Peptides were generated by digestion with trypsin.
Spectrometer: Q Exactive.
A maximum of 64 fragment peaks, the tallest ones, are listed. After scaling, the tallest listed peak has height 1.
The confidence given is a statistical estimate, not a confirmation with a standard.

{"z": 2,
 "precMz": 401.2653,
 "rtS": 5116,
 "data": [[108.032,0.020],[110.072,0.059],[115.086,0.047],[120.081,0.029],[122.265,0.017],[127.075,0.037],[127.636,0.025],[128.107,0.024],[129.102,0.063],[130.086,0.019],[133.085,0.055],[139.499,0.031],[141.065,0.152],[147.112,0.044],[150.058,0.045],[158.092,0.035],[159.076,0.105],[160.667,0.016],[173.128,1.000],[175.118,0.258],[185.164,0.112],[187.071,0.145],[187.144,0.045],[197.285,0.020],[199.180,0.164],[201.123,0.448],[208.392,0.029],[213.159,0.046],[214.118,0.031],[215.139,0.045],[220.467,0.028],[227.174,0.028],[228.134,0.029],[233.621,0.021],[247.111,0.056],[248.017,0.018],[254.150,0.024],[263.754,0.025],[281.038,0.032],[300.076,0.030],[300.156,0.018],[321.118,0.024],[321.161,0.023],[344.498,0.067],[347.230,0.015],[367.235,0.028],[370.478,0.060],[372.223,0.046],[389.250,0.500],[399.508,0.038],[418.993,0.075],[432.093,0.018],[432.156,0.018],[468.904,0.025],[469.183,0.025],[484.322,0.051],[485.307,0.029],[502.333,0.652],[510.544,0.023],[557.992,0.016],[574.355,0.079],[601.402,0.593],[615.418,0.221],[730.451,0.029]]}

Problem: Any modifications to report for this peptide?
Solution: No modification to report.

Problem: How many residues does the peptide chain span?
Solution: Length: 7 residues.

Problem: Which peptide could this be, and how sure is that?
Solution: SLVLTLR, 95%

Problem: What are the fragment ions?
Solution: y1-17 (158.092), a2 (173.128), y1 (175.118), internal LV-28 (185.164), internal LT-28 (187.144), b2 (201.123), internal LV (213.159), internal LT (215.139), y3-17 (372.223), y3 (389.250), y4-18 (484.322), y4-17 (485.307), y4 (502.333), y5 (601.402)

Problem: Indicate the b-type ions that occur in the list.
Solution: b2.

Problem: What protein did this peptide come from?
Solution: Glycerol-3-phosphate acyltransferase (plsB, P58130, Escherichia coli), residues 758 to 764.

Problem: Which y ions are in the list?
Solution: y1, y3, y4 and y5.

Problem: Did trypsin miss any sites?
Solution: No site was missed.